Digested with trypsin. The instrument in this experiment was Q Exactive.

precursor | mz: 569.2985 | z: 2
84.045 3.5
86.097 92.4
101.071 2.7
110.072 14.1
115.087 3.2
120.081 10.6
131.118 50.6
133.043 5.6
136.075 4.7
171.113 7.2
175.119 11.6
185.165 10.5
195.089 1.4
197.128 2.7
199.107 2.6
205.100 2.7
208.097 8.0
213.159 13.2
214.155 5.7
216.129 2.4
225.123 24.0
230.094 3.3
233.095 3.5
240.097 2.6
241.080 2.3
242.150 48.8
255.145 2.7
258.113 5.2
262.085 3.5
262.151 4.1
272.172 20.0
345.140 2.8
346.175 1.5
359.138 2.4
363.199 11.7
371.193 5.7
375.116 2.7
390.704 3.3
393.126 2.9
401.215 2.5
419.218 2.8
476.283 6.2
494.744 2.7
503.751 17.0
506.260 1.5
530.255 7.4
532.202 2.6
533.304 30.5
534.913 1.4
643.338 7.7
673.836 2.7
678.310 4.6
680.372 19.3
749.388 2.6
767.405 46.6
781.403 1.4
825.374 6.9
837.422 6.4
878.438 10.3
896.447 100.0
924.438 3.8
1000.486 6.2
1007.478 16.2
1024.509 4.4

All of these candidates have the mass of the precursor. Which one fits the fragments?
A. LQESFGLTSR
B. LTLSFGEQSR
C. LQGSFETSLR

The answer is LQESFGLTSR, option A. Matched fragment ions of the b and y series: 11 for A, 3 for B and 5 for C.

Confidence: secure
Matched peaks: Imm-E-H2O at 84.045, Imm-L/I at 86.097, Imm-Q at 101.071, Imm-F at 120.081, int(GL) at 171.113, y(1) at 175.119, a(2) at 214.155, b(2)-NH3 at 225.123, b(2) at 242.150, y(2) at 262.151, int(QES) at 345.140, y(3)-NH3 at 346.175, y(3) at 363.199, b(3) at 371.193, y(4) at 476.283, y(9)-H2O^2+ at 503.751, y(5) at 533.304, y(6) at 680.372, y(7)-H2O at 749.388, y(7) at 767.405, y(8)-H2O at 878.438, y(8) at 896.447, y(9)-NH3 at 1007.478, y(9) at 1024.509
Likely interfering peptide: TPC(+57.02)TMLYGHIEEPR (3+), giving b(2) at 199.107, y(2) at 272.172, b(3) at 359.138, y(3) at 401.215, y(4) at 530.255, y(5) at 643.338, y(7) at 837.422, y(8) at 1000.486